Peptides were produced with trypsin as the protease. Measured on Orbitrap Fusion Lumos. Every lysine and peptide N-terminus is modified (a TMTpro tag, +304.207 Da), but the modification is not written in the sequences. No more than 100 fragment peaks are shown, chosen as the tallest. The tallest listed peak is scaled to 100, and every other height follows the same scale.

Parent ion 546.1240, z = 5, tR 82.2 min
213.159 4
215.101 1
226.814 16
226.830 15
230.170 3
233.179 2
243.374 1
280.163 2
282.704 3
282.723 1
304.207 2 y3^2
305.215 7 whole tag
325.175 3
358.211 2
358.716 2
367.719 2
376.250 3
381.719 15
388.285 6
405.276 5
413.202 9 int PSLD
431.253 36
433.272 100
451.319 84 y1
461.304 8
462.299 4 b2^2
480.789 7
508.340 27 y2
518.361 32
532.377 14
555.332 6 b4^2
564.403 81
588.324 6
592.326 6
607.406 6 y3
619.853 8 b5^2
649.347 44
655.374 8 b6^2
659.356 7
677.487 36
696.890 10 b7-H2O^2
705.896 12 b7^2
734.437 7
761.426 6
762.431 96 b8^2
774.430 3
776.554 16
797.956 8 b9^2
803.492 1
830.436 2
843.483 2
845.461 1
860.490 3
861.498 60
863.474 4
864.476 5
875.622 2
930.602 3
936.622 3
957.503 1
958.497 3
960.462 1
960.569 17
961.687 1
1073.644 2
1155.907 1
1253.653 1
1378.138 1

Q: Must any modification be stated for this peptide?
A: Nope.

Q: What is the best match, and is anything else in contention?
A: WKEGEATLAPSLDLVGK (0.99)

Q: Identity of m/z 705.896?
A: The m/z 705.896 peak is b7^2, meaning the first 7 residues (WKEGEAT), charge 2+.